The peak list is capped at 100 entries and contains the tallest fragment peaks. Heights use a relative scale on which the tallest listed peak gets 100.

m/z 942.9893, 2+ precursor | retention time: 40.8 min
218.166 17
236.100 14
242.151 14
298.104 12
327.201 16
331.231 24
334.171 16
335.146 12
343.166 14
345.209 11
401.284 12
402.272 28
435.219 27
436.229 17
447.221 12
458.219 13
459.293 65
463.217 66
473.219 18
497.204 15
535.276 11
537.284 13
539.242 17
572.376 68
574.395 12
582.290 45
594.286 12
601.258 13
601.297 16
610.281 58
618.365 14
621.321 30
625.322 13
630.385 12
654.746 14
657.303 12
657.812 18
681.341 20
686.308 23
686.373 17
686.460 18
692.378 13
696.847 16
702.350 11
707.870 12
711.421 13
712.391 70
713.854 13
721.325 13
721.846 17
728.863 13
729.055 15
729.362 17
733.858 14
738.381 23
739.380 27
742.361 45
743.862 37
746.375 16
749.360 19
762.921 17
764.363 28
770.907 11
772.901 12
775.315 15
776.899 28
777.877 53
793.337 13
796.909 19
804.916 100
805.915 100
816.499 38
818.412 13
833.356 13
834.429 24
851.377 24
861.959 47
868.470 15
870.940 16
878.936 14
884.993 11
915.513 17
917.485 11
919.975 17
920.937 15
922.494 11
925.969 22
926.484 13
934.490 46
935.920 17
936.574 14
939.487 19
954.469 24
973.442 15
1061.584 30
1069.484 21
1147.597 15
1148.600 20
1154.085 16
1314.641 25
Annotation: y3 +LAK at 331.23, y4 +A at 402.27, y5 +G at 459.29, y6 +L at 572.38, y8 +MI at 816.50, y11 +SED at 1147.60, y15²⁺ at 804.92, b3 +YLG at 334.17, b4 +E at 463.22, b5 +F at 610.28, b6 +K at 738.38, b8 +SE at 954.47, b9 +D at 1069.48, b11²⁺ +MI at 657.30, b12²⁺ +L at 713.85, b13²⁺ +G at 742.36, b14²⁺ +A at 777.88, b15²⁺ +L at 834.43, b13-NH3²⁺ at 733.86, a5 at 582.29, p-NH3²⁺ at 934.49, internal-LGA at 242.15, internal-LGEF at 447.22, y11+i at 1148.60
Assignment: YLGEFKSEDMILGALAK
ID confidence: confident
Modifications: none | Calculated monoisotopic mass: 1883.9703 Da | Precursor mass error: -3.3 ppm | Explained intensity: 37% | Bond coverage: 12 of 16

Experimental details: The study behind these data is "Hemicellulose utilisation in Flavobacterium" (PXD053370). Species sampled: Flavobacterium sp. F52. Peptides were generated by digestion with trypsin. What were the spectra measured on? Orbitrap Fusion.